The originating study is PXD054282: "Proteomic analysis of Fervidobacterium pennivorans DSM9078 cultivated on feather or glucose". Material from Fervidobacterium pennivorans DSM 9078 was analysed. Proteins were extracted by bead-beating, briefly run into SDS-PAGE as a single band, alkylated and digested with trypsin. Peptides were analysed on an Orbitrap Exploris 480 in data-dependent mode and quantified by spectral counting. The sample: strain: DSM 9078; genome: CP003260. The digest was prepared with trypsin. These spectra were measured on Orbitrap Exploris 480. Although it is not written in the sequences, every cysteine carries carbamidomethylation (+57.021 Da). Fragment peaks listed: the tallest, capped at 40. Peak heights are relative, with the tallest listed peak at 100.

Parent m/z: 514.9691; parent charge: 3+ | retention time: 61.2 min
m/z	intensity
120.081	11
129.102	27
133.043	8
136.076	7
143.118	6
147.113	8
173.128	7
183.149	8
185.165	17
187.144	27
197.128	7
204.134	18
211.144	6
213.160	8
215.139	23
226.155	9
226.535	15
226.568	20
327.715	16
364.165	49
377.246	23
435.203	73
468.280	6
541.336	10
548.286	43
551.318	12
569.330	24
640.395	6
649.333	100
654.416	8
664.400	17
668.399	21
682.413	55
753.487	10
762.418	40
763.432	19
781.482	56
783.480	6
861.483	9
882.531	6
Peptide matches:
  LPKETIVITLACGK | 0.99
Mods: only the fixed ones | Molecular formula: C69H123N17O20S | Theoretical neutral mass: 1541.8851 Da | Mass error: +0.2 ppm | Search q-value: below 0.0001
Fragment ions:
120.081	11	unknown
129.102	27	y1-H2O
133.043	8	immonium C(cam)
136.076	7	unknown
143.118	6	unknown
147.113	8	y1
173.128	7	unknown
183.149	8	a2
185.165	17	int IV-CO
187.144	27	int TI-CO
197.128	7	int TI-H2O
204.134	18	y2
211.144	6	b2
213.160	8	int IV
215.139	23	int TI
226.155	9	int PK
226.535	15	unknown
226.568	20	unknown
327.715	16	unknown
364.165	49	y3
377.246	23	unknown
435.203	73	y4
468.280	6	b4
541.336	10	a5
548.286	43	y5
551.318	12	b5-H2O
569.330	24	b5
640.395	6	unknown
649.333	100	y6
654.416	8	a6
664.400	17	b6-H2O
668.399	21	int PKETIV
682.413	55	b6
753.487	10	a7
762.418	40	y7
763.432	19	unknown
781.482	56	b7
783.480	6	unknown
861.483	9	y8
882.531	6	unknown